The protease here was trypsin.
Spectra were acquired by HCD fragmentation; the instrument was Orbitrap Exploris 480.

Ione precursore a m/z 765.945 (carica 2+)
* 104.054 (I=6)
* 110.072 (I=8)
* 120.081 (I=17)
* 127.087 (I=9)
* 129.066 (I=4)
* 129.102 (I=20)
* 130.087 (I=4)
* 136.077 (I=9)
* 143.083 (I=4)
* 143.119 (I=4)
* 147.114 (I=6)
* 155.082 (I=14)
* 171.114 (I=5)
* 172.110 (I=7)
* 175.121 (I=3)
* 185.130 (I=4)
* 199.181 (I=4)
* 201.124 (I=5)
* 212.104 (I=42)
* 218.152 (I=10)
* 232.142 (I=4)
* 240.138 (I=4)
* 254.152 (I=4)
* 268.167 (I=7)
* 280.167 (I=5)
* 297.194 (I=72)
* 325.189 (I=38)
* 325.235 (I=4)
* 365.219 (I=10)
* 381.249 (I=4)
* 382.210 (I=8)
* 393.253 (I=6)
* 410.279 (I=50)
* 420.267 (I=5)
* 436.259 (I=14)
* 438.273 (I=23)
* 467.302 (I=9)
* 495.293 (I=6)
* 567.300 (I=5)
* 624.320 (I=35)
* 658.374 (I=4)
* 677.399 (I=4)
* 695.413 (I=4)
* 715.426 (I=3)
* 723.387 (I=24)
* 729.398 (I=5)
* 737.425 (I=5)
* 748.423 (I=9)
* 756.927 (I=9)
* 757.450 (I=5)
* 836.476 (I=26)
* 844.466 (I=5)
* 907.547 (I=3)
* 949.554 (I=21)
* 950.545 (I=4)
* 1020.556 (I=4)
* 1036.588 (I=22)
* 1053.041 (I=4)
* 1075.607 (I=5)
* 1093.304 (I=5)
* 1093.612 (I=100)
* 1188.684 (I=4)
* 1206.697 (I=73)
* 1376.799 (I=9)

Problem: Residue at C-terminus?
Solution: K (lysine).

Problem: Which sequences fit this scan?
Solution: GPGLLGSLLVGMAFAK - 99%

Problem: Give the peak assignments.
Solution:
147.114 y1 +K
218.152 y2 +A
365.219 y3 +F
436.259 y4 +A
567.300 y5 +M
624.320 y6 +G
723.387 y7 +V
836.476 y8 +L
949.554 y9 +L
1036.588 y10 +S
1093.612 y11 +G
1206.697 y12 +L
1376.799 y14 +GL
737.425 y15²⁺ +P
155.082 b2 +GP
212.104 b3 +G
325.189 b4 +L
438.273 b5 +L
495.293 b6 +G
695.413 b8 +SL
129.102 y1-H2O
130.087 y1-NH3
201.124 y2-NH3
1075.607 y11-H2O
1188.684 y12-H2O
420.267 b5-H2O
677.399 b8-H2O
127.087 a2
297.194 a4
410.279 a5
467.302 a6
756.927 precursor-H2O²⁺
143.119 internal GL-CO
171.114 internal GL
268.167 internal PGL
381.249 internal PGLL
104.054 immonium M
120.081 immonium F

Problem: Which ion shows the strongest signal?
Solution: Identity of m/z 1093.612: y11 - the last 11 residues (GSLLVGMAFAK), charge 1+.

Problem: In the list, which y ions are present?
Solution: y1, y2, y3, y4, y5, y6, y7, y8, y9, y10, y11, y12, y14 and y15.

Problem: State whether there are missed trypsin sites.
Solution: Zero.